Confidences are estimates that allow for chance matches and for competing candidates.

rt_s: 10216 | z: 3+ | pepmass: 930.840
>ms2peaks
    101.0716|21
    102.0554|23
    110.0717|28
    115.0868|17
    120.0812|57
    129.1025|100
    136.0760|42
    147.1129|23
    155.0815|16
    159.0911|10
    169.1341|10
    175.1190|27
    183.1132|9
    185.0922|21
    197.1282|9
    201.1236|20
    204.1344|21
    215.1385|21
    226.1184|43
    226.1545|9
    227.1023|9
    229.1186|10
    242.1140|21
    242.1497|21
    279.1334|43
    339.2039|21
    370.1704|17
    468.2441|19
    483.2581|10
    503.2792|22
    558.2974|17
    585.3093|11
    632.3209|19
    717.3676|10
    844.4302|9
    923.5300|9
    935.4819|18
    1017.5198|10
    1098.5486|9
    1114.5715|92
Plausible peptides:
1) GGKPGLTIQAPQLEVSVPSANIEGLEGK isolated at M+1: 90%
Chemical formula: C122H205N33O41 | Calculated monoisotopic mass: 2788.4971 Da | Matched intensity: 49% | Backbone bonds with an ion: 7 of 27 | Species: Homo sapiens | Order not shown by the fragments: G1-A10, P11-V17, S19-I22, G24-E26
Matched peaks: immonium Q (101.0716) | immonium E (102.0554) | y1-H2O+ (129.1025) | y1+ (147.1129) | y2+ (204.1344) | b3-NH3+ (226.1184) | internal-PQL (339.2039) | internal-PSAN (370.1704) | internal-PQLE (468.2441) | internal-PSANI (483.2581) | y5+ (503.2792) | y6+ (632.3209) | b10+ (923.5300) | y10+ (1017.5198) | y11+ (1114.5715)

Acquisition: Species sampled: Homo sapiens. Conditions of this sample: material: peripheral blood mononuclear cells; treatment: untreated control; extract: nuclear proteins; method: Q Exactive LC-MS/MS. The protease here was trypsin. The method of fragmentation was HCD.